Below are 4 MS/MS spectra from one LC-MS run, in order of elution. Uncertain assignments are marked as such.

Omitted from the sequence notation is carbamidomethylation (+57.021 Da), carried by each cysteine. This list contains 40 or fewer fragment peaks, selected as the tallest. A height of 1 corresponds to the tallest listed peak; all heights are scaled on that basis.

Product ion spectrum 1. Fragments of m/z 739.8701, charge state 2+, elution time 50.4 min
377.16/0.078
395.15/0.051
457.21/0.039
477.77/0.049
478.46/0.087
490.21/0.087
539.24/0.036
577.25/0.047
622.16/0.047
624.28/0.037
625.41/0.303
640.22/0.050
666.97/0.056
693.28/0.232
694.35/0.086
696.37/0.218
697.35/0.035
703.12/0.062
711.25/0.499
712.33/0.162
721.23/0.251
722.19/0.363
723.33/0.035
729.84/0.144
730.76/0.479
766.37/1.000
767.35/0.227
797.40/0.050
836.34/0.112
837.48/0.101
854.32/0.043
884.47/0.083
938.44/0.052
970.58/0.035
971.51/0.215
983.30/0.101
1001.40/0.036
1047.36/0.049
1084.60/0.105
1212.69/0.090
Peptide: EHQISSGDFPSLR[Label:13C(6)] [99%]
PTMs: a heavy SILAC label on R13
Monoisotopic mass: 1477.7257 Da
Precursor error: -0.0 ppm
Share of listed intensity explained: 32%
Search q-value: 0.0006
Precursor neutral mass: 1477.726 Da
Ion assignments:
377.16,b3-H2O
395.15,b3
478.46,y4
490.21,b4-H2O
577.25,b5-H2O
625.41,y5
730.76,p-H2O^2
797.40,y7
836.34,b8-H2O
854.32,b8
884.47,y8
971.51,y9
1001.40,b9
1084.60,y10
1212.69,y11

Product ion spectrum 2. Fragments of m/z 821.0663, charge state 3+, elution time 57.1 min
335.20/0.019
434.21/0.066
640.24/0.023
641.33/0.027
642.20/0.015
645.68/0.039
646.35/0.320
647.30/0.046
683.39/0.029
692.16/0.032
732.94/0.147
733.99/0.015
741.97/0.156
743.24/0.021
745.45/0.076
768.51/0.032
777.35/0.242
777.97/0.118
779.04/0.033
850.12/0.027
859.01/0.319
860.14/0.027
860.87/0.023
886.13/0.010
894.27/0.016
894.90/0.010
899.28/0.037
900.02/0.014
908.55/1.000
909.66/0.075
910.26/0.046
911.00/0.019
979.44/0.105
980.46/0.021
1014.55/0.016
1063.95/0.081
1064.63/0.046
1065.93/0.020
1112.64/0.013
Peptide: THIQDNHDGTYTVAYVPDVPGR[Label:13C(6)] [90%]
PTMs: a heavy SILAC label on R22
Monoisotopic mass: 2460.1765 Da
Precursor error: +0.2 ppm
Share of listed intensity explained: 73%
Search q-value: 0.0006
Precursor neutral mass: 2460.177 Da
Ion assignments:
434.21,y4
646.35,y6
647.30,y6 13C
683.39,b12-H2O^2
732.94,b13-H2O^2
745.45,y7
768.51,b14-H2O^2
777.35,b14^2
859.01,b15^2
908.55,y8 or b16^2
979.44,y9
980.46,y9 13C
1063.95,b19^2

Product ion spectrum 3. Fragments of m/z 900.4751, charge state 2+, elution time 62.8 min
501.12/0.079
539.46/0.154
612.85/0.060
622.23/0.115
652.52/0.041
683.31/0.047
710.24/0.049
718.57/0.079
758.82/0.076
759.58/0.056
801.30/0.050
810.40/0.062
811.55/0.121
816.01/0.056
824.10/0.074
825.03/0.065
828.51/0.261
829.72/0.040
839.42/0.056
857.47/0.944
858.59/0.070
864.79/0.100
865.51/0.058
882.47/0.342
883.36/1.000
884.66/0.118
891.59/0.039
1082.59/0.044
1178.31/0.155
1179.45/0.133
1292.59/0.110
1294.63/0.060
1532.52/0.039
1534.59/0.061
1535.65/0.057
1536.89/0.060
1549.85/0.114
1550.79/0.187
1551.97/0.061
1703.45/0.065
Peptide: HIGSINPNCDVVEVIK[Label:13C(6)] [80%]; else other [20%]
Precursor neutral mass: 1798.936 Da
Ion assignments:
622.23,b6
891.59,p-H2O^2
1178.31,y10
1179.45,y10 13C
1292.59,y11
1534.59,b14
1535.65,b14 13C
1549.85,y14

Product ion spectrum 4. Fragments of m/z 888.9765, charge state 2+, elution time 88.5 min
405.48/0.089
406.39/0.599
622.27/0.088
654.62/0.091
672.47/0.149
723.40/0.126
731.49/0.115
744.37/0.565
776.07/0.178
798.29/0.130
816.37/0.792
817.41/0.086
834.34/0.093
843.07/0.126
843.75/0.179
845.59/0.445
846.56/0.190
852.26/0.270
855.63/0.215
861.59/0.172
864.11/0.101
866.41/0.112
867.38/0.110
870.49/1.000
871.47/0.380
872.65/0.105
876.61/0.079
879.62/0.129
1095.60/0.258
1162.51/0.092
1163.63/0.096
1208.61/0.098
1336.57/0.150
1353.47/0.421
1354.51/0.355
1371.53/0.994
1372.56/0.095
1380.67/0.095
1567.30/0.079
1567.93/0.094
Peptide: ILGLGDLGCNGMGIPVGK[Label:13C(6)] [85%]; else other [15%]
PTMs: a heavy SILAC label on K18
Monoisotopic mass: 1775.9369 Da
Precursor error: +0.8 ppm
Share of listed intensity explained: 28%
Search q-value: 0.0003
Precursor neutral mass: 1775.938 Da
Ion assignments:
406.39,y4
654.62,a7
776.07,y16^2
861.59,y9-NH3
1095.60,y11
1208.61,y12
1371.53,b14
1372.56,b14 13C
1380.67,y14
1567.93,b16

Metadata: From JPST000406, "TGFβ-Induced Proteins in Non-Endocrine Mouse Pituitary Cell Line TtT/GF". The specimen is from Mus musculus. Experimental condition: strain: TtT/GF; material: cultured cells; silac mix: vehicle (light) and SB431542 TGFβ receptor I inhibitor (heavy); fraction: fraction 7. The digestion used trypsin. Data were collected on LTQ Orbitrap. MS2 resolution: low (0.5 m/z tolerance).